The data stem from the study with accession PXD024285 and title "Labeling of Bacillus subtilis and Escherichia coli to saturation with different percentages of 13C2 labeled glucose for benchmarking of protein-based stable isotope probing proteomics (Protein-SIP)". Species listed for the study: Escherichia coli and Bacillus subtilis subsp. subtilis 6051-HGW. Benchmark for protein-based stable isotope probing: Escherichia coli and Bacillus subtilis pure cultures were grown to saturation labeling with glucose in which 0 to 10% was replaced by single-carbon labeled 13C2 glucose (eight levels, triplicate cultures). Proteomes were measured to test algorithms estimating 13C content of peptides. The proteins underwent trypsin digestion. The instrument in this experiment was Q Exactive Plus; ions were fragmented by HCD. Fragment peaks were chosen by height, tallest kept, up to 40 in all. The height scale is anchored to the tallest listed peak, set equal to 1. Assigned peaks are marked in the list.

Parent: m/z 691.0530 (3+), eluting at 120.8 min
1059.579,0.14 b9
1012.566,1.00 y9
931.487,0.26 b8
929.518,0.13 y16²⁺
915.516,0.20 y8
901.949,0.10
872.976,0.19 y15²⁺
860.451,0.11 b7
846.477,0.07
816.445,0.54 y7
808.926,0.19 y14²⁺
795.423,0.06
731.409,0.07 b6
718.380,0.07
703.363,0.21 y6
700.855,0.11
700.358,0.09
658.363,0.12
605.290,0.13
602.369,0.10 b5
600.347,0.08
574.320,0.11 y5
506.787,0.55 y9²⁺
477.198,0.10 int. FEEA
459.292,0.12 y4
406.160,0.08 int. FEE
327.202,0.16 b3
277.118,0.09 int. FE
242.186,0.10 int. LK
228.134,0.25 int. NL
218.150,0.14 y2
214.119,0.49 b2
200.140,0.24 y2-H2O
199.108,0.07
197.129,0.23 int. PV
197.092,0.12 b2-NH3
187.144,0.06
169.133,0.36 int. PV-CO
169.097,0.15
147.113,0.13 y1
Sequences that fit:
1. VNLKFEEAKPVLEDQLAK | 99%
Modifications: none
Elemental formula: C94H155N23O29
Intensity explained: 85%
Backbone bonds with an ion: 15 of 17
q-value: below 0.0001
Organism: Escherichia coli
Order not fixed by the main ion series: V1-N2, Q15-L16